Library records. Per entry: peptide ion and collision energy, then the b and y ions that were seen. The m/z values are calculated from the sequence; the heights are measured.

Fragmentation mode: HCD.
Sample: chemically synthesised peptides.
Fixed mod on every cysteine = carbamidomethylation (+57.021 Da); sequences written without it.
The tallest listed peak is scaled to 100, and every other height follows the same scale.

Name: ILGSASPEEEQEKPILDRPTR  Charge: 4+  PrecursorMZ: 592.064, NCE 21
227.175	31	b2
284.197	2	b3
371.229	1	b4
442.266	1	b5
612.987	10	y15+++
641.997	11	y16+++
665.676	8	y17+++
694.687	5	y18+++
713.694	100	y19+++
751.389	10	y20+++
918.976	3	y15++

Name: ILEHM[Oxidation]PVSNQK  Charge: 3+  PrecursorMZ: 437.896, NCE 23
147.113	1	y1
227.175	13	b2
320.660	6	b5++
336.687	4	y6++
389.214	1	y3
410.205	3	y7++
418.720	3	b7++
476.246	19	y4
478.735	11	y8++
493.277	2	b4
543.256	61	y9++
575.315	1	y5
583.287	1	b10++
599.798	100	y10++
640.312	3	b5
672.367	18	y6
819.403	4	y7

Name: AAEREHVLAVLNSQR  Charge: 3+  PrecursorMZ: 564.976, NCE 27
175.119	3	y1
303.178	1	y2
309.172	3	y5++
347.667	45	b6++
358.706	3	y6++
390.210	7	y3
397.201	85	b7++
450.767	4	y8++
453.743	64	b8++
489.262	100	b9++
504.252	36	y4
538.796	37	b10++
595.338	9	b11++
617.337	42	y5
652.359	3	b12++
694.327	31	b6
716.405	27	y6
775.924	1	y13++
787.442	42	y7
793.395	10	b7
900.526	24	y8
977.516	3	b9

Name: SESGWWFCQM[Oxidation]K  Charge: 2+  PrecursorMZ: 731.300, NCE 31
147.113	47	y1
217.082	90	b2
294.148	23	y2
304.114	16	b3
361.135	10	b4
422.207	12	y3
458.196	8	y6++
547.215	21	b5
551.236	5	y7++
582.237	69	y4
729.306	100	y5
733.294	5	b6
880.362	3	b7
915.385	98	y6
1101.464	16	y7
1158.486	16	y8
1245.518	27	y9

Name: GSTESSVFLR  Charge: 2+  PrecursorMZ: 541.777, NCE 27
145.061	5	b2
175.119	10	y1
246.108	3	b3
288.203	10	y2
375.151	4	b4
435.271	29	y3
462.183	3	b5
469.751	12	y8++
534.340	18	y4
621.372	38	y5
708.404	100	y6
837.446	34	y7
938.494	10	y8